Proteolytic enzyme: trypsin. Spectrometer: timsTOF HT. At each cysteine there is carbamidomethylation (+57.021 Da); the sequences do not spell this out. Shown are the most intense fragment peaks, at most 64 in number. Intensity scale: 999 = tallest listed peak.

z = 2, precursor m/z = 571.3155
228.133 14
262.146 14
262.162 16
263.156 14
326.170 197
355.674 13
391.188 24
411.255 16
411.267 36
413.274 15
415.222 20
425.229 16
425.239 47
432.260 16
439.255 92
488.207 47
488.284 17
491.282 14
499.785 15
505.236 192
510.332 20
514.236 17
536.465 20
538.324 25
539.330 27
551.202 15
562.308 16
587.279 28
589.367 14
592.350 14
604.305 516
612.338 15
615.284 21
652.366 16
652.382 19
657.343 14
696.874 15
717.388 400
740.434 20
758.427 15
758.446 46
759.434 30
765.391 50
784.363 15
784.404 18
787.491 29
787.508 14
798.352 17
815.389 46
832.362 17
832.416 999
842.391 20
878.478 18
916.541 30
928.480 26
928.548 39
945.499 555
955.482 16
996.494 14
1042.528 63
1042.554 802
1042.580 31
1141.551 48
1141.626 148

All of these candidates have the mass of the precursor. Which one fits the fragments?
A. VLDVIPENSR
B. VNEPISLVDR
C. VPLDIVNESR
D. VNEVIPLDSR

Option C. For the b and y ions, the match counts are 3 for A, 1 for B, 8 for C and 3 for D.

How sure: 99%
Annotation:
326.170	PLD internal
425.239	b4
439.255	PLDI internal
488.207	y4-NH3
505.236	y4
510.332	a5
538.324	b5
562.308	parent-H2O++
587.279	y5-NH3
604.305	y5
652.366	PLDIVN internal
717.388	y6
815.389	y7-NH3
832.416	y7
928.480	y8-NH3
945.499	y8
1042.554	y9
1141.626	parent